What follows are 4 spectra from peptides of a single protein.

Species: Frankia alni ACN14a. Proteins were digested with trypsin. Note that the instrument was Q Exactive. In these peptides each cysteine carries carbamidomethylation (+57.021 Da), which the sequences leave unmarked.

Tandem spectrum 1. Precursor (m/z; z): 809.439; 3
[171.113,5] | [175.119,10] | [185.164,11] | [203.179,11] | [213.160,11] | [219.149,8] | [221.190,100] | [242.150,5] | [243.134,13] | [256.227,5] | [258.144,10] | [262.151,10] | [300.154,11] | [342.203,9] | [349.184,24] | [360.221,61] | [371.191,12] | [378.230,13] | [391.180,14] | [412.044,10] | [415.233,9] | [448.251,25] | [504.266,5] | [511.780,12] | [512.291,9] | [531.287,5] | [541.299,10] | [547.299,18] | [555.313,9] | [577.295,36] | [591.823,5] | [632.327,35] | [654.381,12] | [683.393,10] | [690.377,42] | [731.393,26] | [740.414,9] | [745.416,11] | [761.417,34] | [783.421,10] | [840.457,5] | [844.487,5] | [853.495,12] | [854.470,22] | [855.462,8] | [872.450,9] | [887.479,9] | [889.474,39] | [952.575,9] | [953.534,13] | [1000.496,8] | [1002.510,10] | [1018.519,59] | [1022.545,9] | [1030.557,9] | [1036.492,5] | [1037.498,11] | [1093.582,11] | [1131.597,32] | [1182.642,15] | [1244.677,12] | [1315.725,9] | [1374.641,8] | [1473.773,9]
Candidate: LGIEAAVEAVSAALLEQAIEVSSR (prob. 99%)
Fragment matches: b2 (171.113), y1 (175.119), int(AAV) (242.150), int(IE) (243.134), int(AVS) (258.144), y2 (262.151), int(GIE) (300.154), int(IEV) (342.203), y3 (349.184), int(LEQ) (371.191), y4 (448.251), b6 (555.313), y5 (577.295), b7 (654.381), y6 (690.377), y7 (761.417), b8 (783.421), b9 (854.470), y8-17 (872.450), y8 (889.474), b10 (953.534), y9-18 (1000.496), y9 (1018.519), b11-18 (1022.545), b12-18 (1093.582), y10 (1131.597), b13 (1182.642), y11 (1244.677), y12 (1315.725), y14 (1473.773)

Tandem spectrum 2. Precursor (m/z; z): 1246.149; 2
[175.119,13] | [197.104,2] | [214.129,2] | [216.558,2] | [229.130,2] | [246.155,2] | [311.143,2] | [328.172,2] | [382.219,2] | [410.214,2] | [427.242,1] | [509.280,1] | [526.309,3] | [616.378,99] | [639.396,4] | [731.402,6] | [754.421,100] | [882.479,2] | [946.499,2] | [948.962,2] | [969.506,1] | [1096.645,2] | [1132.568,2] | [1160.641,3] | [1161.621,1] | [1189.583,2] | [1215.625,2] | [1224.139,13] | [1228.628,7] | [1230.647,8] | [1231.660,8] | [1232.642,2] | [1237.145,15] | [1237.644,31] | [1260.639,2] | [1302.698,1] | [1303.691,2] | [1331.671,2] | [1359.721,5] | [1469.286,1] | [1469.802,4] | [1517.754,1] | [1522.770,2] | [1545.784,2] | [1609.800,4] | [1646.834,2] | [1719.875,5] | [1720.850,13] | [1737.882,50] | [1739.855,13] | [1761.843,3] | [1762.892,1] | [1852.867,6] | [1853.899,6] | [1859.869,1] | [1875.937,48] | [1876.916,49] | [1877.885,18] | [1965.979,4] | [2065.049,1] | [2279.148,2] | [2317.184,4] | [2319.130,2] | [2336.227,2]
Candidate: GRNVVIDQSYGAATITNDGVTIAR (prob. 99%)
Fragment matches: y1 (175.119), b2-17 (197.104), b2 (214.129), y2-17 (229.130), y2 (246.155), b3-17 (311.143), b3 (328.172), b4-17 (410.214), b4 (427.242), b5-17 (509.280), b5 (526.309), y6 (616.378), b6 (639.396), y7 (731.402), b7 (754.421), b8 (882.479), y9 (946.499), b9 (969.506), b10 (1132.568), y11 (1160.641), b11 (1189.583), y12 (1231.660), a12 (1232.642), precursor-18^2 (1237.145), precursor-17^2 (1237.644), b12 (1260.639), y13 (1302.698), y13 M+1 (1303.691), b13 (1331.671), y14 (1359.721), y15 (1522.770), b15 (1545.784), y16 (1609.800), b16 (1646.834), y17-18 (1719.875), y17-17 (1720.850), y17 (1737.882), y18 (1852.867), b18 (1875.937), y19 (1965.979), y20 (2065.049), b23 (2317.184)

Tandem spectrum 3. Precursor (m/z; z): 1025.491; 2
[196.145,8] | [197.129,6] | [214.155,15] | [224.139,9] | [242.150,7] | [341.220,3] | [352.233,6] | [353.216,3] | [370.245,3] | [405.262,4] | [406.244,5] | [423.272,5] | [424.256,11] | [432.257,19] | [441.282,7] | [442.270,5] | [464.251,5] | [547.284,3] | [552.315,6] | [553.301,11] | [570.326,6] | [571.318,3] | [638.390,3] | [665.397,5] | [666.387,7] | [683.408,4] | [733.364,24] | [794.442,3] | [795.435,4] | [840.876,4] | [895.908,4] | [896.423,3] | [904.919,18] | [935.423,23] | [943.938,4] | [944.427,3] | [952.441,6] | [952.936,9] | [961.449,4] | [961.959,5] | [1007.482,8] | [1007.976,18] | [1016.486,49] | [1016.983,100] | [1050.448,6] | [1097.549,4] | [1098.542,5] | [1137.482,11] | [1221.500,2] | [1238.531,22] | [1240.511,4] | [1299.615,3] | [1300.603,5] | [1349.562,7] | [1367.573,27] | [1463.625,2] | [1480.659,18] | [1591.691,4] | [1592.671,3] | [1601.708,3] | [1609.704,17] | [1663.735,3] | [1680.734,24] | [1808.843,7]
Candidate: QLKAEIETSDSDWDREK (prob. 99%)
Fragment matches: a2 (214.155), b2-18 (224.139), b2 (242.150), b3-18 (352.233), b3-17 (353.216), b3 (370.245), b4-18 (423.272), b4-17 (424.256), y3 (432.257), b4 (441.282), int(LKAE) (442.270), y4 (547.284), b5-18 (552.315), b5-17 (553.301), b5 (570.326), b6-18 (665.397), b6-17 (666.387), b6 (683.408), y5 (733.364), b7-18 (794.442), y14^2 (840.876), y15-18^2 (895.908), y15^2 (904.919), y7 (935.423), b16^2 (952.441), b16^2 M+1 (952.936), precursor-18^2 (1016.486), precursor-17^2 (1016.983), y8 (1050.448), b10-18 (1097.549), b10-17 (1098.542), y9 (1137.482), y10-17 (1221.500), y10 (1238.531), b12-18 (1299.615), b12-17 (1300.603), y11-18 (1349.562), y11 (1367.573), y12-17 (1463.625), y12 (1480.659), y13-18 (1591.691), y13-17 (1592.671), b14-17 (1601.708), y13 (1609.704), y14 (1680.734), y15 (1808.843)

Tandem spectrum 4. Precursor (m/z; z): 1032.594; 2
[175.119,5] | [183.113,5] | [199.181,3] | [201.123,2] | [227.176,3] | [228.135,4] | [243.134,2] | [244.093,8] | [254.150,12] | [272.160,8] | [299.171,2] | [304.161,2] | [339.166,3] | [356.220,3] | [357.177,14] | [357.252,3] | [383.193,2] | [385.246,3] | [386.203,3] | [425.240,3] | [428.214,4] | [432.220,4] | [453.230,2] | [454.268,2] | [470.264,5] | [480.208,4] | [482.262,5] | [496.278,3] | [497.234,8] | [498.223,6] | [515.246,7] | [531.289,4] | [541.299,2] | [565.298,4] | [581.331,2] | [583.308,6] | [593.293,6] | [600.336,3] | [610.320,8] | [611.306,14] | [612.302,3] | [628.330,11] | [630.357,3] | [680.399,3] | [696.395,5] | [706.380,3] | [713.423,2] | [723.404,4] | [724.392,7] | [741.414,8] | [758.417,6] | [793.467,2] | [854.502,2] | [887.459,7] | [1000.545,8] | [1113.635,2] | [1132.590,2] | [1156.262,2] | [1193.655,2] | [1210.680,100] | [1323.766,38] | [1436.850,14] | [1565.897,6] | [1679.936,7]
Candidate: ISALNEILPILEQVVQER (prob. 99%)
Fragment matches: y1 (175.119), b2-18 (183.113), int(IL-28) (199.181), b2 (201.123), int(IL) (227.176), int(LN) (228.135), int(EI) (243.134), int(NE) (244.093), b3-18 (254.150), b3 (272.160), int(ALN) (299.171), y2 (304.161), int(LNE-18) (339.166), int(EIL) (356.220), int(LNE) (357.177), a4 (357.252), b4 (385.246), int(SALN) (386.203), int(ALNE) (428.214), y3 (432.220), int(LNEI) (470.264), b5-17 (482.262), y4 (531.289), int(PILEQ) (581.331), a6 (600.336), b6-18 (610.320), b6-17 (611.306), b6 (628.330), y5 (630.357), int(PILEQV) (680.399), a7 (713.423), b7-18 (723.404), b7-17 (724.392), b7 (741.414), y6 (758.417), b8 (854.502), y7 (887.459), y8 (1000.545), y9 (1113.635), y10-17 (1193.655), y10 (1210.680), y11 (1323.766), y12 (1436.850), y13 (1565.897), y14 (1679.936)

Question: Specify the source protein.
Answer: Chaperonin GroEL 1 (groEL1, Q0RRL9).

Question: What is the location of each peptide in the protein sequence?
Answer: GRNVVIDQSYGAATITNDGVTIAR (34-57), LGIEAAVEAVSAALLEQAIEVSSR (117-140), ISALNEILPILEQVVQER (225-242), QLKAEIETSDSDWDREK (346-362).

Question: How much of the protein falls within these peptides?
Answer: Residue count: 83 covered of 550 total (15%).